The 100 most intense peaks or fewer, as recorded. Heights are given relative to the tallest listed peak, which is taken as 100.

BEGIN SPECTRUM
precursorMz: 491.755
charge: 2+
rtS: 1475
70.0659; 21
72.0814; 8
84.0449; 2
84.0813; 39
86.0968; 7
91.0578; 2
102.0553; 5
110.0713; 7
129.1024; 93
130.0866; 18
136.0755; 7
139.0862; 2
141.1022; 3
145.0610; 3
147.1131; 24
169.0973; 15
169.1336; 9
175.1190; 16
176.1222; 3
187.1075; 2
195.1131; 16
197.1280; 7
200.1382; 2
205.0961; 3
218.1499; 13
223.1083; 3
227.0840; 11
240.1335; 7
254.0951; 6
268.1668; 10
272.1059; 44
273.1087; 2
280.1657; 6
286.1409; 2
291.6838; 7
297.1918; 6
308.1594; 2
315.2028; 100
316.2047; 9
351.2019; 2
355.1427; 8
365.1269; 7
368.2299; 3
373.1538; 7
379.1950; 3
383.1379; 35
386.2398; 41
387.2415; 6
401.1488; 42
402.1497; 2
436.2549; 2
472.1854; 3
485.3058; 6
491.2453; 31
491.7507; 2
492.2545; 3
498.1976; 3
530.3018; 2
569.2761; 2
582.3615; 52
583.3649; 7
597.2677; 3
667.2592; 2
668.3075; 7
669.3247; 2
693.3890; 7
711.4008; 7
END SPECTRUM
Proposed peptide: C(+39.99)KEPVAPAK
How sure: moderate
Peaks accounted for:
70.0659	P immonium
72.0814	V immonium
84.0449	E-18 immonium
84.0813	K-17 immonium
102.0553	E immonium
129.1024	y1-18
130.0866	y1-17
141.1022	internal AP-28
147.1131	y1
169.0973	internal AP
169.1336	internal PV-28
197.1280	internal PV
200.1382	y2-18
218.1499	y2
240.1335	internal APA
254.0951	b2-18
268.1668	internal PVA
272.1059	b2
273.1087	b2 M+1
291.6838	y6^2
297.1918	y3-18
315.2028	y3
316.2047	y3 M+1
368.2299	y4-18
373.1538	a3
383.1379	b3-18
386.2398	y4
387.2415	y4 M+1
401.1488	b3
402.1497	b3 M+1
436.2549	internal PVAPA
485.3058	y5
498.1976	b4
569.2761	a5
582.3615	y6
583.3649	y6 M+1
597.2677	b5
668.3075	b6
693.3890	y7-18
711.4008	y7

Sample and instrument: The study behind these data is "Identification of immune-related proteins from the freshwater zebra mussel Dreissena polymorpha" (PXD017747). Species: Dreissena polymorpha. The digesting enzyme was trypsin. Data were collected on Q Exactive HF.